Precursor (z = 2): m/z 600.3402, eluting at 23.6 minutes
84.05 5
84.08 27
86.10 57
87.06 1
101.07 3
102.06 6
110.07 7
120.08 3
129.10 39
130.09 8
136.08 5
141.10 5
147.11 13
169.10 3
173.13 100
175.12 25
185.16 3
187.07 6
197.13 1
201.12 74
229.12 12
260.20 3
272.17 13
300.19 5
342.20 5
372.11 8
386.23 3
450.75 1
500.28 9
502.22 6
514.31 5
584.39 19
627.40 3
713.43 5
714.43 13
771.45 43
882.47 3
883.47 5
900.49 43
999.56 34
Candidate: SIVEGSLNKPR
Chance of being right: 0.99
Close rivals: none close
Modified residues: none
Molecular formula: C51H90N16O17
Monoisotopic mass: 1198.6670 Da
Precursor error: -0.9 ppm
Matched intensity: 79%
Organism: Leishmania mexicana
Precursor neutral mass: 1198.666 Da
Stretches of unproven order: S1-I2, N8-K9
Explained peaks: 84.05 = E-H2O immonium; 84.08 = K-NH3 immonium; 86.10 = L/I immonium; 87.06 = N immonium; 102.06 = E immonium; 173.13 = a2; 175.12 = y1; 187.07 = EG internal; 201.12 = b2; 229.12 = VE internal; 272.17 = y2; 300.19 = b3; 342.20 = IVE internal; 386.23 = y7++; 450.75 = y8++; 500.28 = y9++; 514.31 = y4; 627.40 = y5; 714.43 = y6; 771.45 = y7; 883.47 = y8-NH3; 900.49 = y8; 999.56 = y9

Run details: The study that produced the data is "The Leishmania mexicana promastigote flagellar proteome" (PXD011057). The sample derives from Leishmania mexicana MHOM/GT/2001/U1103. Cleavage enzyme: trypsin. Data acquired on Q Exactive.